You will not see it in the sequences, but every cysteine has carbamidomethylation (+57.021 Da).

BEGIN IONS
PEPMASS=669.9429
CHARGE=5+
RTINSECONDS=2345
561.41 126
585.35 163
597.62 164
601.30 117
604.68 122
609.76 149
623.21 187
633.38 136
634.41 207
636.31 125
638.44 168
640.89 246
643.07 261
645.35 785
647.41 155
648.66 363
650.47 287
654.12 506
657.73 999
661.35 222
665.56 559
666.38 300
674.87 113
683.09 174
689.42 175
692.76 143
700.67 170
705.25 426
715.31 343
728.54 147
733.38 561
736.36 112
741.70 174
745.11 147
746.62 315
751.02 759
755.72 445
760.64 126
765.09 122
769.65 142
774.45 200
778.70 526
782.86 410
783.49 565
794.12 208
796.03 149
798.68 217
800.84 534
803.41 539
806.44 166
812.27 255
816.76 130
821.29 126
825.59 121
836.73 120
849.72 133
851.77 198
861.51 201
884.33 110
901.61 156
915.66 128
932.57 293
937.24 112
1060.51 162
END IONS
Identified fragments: 733.38: y7; 861.51: y8; 1060.51: y10; 755.72: y22+++; 821.29: y16++ or y24+++
Suggested sequence: M[Oxidation]AQAIPRTPVPSPVRSASGQHTQAQSAQSGQR
Probability correct: 85%
Modified residues: oxidation on M1; Precursor error: +0.7 ppm; Intensity explained: 9%; Cleavages seen: 4 of 31; Protein: Synapsin-1 (SYN1, A0A6J0TY68); Position in protein: 416-447; Protein's organism: Pogona vitticeps

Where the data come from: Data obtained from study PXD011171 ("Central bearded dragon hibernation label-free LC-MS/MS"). In terms of species, the sample is from Pogona vitticeps. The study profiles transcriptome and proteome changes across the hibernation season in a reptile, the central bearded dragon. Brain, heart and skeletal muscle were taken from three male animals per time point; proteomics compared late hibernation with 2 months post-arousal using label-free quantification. Digestion: trypsin. The instrument used was Orbitrap Fusion Lumos. Low-resolution MS/MS; allow 0.5 m/z on fragment masses.